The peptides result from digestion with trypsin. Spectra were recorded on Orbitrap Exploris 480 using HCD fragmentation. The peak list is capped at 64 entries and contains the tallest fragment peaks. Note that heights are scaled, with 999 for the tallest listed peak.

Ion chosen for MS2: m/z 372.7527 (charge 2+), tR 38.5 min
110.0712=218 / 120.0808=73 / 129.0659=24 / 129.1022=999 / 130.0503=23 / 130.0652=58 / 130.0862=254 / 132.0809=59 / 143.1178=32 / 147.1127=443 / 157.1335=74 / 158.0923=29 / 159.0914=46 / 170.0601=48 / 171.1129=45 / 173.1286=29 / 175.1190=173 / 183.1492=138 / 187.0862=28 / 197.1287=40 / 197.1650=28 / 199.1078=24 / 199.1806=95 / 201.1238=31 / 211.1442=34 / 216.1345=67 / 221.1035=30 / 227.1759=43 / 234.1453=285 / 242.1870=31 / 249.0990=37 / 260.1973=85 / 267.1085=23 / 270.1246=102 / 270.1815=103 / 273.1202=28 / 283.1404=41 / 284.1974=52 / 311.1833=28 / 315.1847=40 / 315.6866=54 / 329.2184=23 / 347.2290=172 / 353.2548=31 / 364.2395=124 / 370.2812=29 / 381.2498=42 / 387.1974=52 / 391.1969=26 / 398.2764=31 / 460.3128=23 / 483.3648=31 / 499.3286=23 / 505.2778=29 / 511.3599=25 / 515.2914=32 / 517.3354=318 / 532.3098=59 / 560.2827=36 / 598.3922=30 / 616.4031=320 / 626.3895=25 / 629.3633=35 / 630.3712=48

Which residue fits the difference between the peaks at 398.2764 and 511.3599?
Gap: 113.0835 | Match: leucine or isoleucine (L/I) | Residue mass: 113.0841

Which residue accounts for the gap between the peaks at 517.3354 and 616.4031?
The distance between the peaks is 99.0677, which fits the residue mass of valine (V), 99.0684.

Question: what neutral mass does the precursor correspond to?
A neutral mass of 743.491 Da follows from (m/z − 1.00728) × 2.

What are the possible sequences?
KVGILSK, firm

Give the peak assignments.
y1-18: 129.1022
y1: 147.1127
y6: 616.4031
y5: 517.3354
y2: 234.1453
y1-17: 130.0862
y3: 347.2290
p-17(2+): 364.2395
internal-VGI: 270.1815
y2-18: 216.1345
internal-GIL: 284.1974
b4-17: 381.2498
b2-17: 211.1442
b4: 398.2764
a5: 483.3648
b6: 598.3922
a4: 370.2812
b5: 511.3599
y4: 460.3128
y3-18: 329.2184
y5-18: 499.3286

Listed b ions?
b4, b5 and b6.

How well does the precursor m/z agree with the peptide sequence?
The calculated m/z equals 372.7525; accordingly, the error equals +0.4 ppm.

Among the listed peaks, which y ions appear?
y1, y2, y3, y4, y5 and y6.

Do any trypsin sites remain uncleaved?
1 altogether: after K1.